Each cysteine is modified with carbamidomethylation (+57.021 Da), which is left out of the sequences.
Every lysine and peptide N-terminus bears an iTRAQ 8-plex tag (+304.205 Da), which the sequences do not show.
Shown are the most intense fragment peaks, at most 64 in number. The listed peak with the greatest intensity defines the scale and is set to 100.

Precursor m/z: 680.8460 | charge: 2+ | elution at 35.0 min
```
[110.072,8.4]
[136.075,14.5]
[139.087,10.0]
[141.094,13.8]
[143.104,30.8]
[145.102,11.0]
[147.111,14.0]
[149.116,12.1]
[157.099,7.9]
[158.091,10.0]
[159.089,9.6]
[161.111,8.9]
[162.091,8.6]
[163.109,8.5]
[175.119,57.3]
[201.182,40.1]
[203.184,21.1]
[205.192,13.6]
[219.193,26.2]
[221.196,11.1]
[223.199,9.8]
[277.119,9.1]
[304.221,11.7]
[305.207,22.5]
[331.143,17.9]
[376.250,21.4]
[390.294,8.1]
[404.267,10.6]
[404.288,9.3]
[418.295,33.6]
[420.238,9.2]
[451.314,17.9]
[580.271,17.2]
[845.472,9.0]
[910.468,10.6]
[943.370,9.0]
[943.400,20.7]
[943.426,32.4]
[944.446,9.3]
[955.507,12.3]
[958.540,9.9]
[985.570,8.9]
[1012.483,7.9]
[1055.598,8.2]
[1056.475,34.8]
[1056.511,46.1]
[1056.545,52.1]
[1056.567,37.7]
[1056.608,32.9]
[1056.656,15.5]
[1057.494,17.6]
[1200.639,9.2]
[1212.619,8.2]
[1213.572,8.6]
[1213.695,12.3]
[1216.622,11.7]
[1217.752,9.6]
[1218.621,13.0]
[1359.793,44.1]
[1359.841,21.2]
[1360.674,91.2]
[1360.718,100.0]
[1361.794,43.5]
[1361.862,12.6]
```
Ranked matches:
* ISFEEFER (0.90)
Modified residues: only the fixed ones; Calculated monoisotopic mass: 1359.6977 Da; Error: -14.9 ppm; Intensity explained: 12%; Protein: General transcription factor IIIC subunit 3 (GTF3C3, A0ABI7ZZ40); Species: Felis catus; Order not fixed by the main ion series: S2-E4, F6-E7
Assigned peaks: 175.12: y1, 580.27: y4, 943.43: y7, 418.30: b1, 910.47: b5, 158.09: y1-NH3

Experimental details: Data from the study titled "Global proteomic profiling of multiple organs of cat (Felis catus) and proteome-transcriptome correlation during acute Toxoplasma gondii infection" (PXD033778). organism=Felis catus. The sample: time: 7 days post-infection. Protein digestion was performed with trypsin. Which instrument? TripleTOF 5600.